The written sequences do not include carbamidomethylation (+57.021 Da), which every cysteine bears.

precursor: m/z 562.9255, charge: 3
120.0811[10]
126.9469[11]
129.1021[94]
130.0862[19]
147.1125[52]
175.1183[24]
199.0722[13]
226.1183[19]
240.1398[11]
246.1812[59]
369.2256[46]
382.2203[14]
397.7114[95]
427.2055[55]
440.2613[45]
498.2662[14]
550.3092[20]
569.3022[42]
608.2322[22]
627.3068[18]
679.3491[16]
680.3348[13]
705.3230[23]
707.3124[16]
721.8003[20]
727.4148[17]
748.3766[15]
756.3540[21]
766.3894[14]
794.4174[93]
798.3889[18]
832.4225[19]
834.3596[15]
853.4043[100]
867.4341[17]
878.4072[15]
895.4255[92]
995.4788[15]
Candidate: KEGFENEPEEHDVK
Confidence in the match: confident
Modified residues: none
Chemical formula: C72H107N19O28
Monoisotopic mass: 1685.7533 Da
Precursor mass error: +0.8 ppm
Bond coverage: 7 of 13
Protein match: Uncharacterized protein (NEZAVI_LOCUS235, A0A9P0GWJ9)
Position in protein: 182-195
Organism: Nezara viridula
Measured neutral mass: 1685.755 Da
Stretches of unproven order: K1-N6, H11-D12
Peaks accounted for: 120.08: imm F, 129.10: y1-H2O, 130.09: y1-NH3, 147.11: y1, 246.18: y2, 427.21: y7++, 498.27: y4, 608.23: int PEEHD, 627.31: y5, 705.32: b6, 756.35: y6, 834.36: b7, 853.40: y7

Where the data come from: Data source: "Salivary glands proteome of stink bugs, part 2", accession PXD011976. The specimen is from Nezara viridula. Recorded for this sample: material: salivary glands; sex and stage: mature female; extract: soluble protein extract, trypsin digest. Digested with trypsin. The measurements were made on Q Exactive Plus.